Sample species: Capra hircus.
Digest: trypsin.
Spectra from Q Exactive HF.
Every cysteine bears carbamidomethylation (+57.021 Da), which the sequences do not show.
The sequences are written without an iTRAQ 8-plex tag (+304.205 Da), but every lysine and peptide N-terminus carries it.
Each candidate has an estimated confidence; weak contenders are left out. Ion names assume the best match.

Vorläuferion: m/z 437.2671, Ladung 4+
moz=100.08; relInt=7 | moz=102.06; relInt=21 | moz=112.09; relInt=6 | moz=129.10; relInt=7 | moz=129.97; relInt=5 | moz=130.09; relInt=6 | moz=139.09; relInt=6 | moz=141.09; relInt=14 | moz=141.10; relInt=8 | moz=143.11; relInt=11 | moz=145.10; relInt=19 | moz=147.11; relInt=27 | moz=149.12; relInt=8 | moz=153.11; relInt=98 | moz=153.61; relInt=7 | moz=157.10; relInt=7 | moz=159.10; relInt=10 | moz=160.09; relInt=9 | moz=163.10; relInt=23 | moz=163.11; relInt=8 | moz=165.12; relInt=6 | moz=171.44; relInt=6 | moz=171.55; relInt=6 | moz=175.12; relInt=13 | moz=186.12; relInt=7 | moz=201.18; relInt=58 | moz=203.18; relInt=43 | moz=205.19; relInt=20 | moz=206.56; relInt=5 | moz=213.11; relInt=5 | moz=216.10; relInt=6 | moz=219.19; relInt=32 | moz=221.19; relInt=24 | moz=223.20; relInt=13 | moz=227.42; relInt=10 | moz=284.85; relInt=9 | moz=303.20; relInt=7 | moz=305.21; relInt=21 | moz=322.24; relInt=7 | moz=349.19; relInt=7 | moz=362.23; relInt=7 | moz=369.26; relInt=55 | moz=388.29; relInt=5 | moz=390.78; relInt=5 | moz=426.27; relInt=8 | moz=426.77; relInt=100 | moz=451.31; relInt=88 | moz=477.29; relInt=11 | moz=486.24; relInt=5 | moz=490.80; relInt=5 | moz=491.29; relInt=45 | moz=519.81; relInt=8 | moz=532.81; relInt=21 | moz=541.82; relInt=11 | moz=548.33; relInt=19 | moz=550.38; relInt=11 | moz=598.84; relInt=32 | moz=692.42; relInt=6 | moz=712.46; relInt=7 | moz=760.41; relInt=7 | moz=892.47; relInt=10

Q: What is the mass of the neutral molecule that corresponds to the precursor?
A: 1745.039 Da. Working: subtract the proton mass 1.00728 from the m/z, then multiply by 4.

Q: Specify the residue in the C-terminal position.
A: Residue: lysine (K).

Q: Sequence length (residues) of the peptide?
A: 7 residues.

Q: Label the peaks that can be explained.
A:
- 102.06: immonium E
- 305.21: whole tag
- 369.26: b(1)++
- 426.77: b(2)++
- 451.31: y(1)
- 491.29: b(3)++
- 532.81: b(4)-H2O++
- 541.82: b(4)++
- 550.38: y(2)
- 598.84: b(5)++

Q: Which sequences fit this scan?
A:
1. KDETNVK - 0.99

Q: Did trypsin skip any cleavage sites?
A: Uncut after K1; total 1.

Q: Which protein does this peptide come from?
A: Heteroous nuclear ribonucleoprotein C (HNRNPC, A0A452FP83), residues 244 to 250 (not unique: other genes encoding it, 1).